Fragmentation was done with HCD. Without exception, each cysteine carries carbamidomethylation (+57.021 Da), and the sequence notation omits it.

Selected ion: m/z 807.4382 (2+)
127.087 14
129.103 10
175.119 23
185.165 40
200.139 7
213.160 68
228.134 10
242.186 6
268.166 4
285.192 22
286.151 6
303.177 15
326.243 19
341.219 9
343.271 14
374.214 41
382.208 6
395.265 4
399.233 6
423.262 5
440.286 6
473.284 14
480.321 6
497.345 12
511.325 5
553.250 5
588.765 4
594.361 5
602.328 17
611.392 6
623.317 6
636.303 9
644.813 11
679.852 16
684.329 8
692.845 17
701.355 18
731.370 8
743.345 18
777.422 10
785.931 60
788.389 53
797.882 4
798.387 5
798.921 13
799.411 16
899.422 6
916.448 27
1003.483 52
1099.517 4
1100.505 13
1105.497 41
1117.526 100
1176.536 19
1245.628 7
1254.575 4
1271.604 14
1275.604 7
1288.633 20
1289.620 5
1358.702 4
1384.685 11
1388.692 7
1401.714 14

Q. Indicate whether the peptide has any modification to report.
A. Yes. Present: carbamylation on K4.

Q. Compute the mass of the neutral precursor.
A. Result 1612.862 Da; calc: (m/z − 1.00728) × 2.

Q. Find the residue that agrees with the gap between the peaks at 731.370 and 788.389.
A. The peaks are 57.019 apart, matching glycine (G) with residue mass 57.021.

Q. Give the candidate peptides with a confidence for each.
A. VILK[Carbamyl]NSQGEEVAQR
P(correct): 0.95

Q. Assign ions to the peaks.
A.
175.119: y1
185.165: a2
213.160: b2
285.192: int(LK[Carbamyl])
286.151: y2-NH3
303.177: y2
326.243: b3
374.214: y3
399.233: int(LK[Carbamyl]N)
473.284: y4
480.321: b4-NH3
497.345: b4
594.361: b5-NH3
602.328: y5
611.392: b5
636.303: y11-NH3^2
644.813: y11^2
692.845: y12-NH3^2
701.355: y12^2
731.370: y6
788.389: y7
798.921: parent-NH3^2
899.422: y8-NH3
916.448: y8
1003.483: y9
1099.517: y10-H2O
1100.505: y10-NH3
1117.526: y10
1271.604: y11-NH3
1288.633: y11
1384.685: y12-NH3
1401.714: y12

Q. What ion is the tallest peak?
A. The m/z 1117.526 peak is y10, meaning the last 10 residues (NSQGEEVAQR), charge 1+.

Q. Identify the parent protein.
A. Lamin-B1 (LMNB1, P20700), residues 529 to 542.